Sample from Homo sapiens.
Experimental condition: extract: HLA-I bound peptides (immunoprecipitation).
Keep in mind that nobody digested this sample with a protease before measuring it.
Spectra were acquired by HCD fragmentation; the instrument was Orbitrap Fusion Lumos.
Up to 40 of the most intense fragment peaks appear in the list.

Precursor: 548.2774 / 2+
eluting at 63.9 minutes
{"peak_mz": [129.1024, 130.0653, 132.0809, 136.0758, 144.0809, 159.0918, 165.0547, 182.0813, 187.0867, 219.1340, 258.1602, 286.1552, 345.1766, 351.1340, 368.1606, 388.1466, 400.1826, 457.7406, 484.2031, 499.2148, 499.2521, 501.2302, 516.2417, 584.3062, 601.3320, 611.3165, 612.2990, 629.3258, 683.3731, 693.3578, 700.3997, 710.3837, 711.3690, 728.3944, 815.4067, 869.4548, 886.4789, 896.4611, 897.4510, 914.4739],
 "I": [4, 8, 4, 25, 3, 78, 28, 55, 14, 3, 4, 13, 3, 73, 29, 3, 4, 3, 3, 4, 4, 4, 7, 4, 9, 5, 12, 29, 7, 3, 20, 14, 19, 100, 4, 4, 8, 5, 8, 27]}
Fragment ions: 728.39 [b7], 159.09 [imm W], 182.08 [y1], 629.33 [b6], 368.16 [y2], 914.47 [b8], 136.08 [imm Y], 700.40 [a7], 711.37 [b7-NH3], 710.38 [b7-H2O], 286.16 [internal VW], 612.30 [b6-NH3], 601.33 [a6], 886.48 [a8], 897.45 [b8-NH3], 516.24 [b5], 896.46 [b8-H2O], 611.32 [b6-H2O], 258.16 [internal VW-CO], 499.21 [b5-NH3], 400.18 [internal DNGI], 457.74 [b8++], 388.15 [internal TDNG], 345.18 [b3]
Best match: KTDNGIVWY
How sure: 0.99
Monoisotopic mass: 1094.5397 Da
Intensity explained: 74%
Bond coverage: 5 of 8
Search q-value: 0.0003
From protein: Fibrinogen-like protein 1 (FGL1, Q08830)
Observed mass: 1094.540 Da
Stretches of unproven order: K1-D3, N4-G5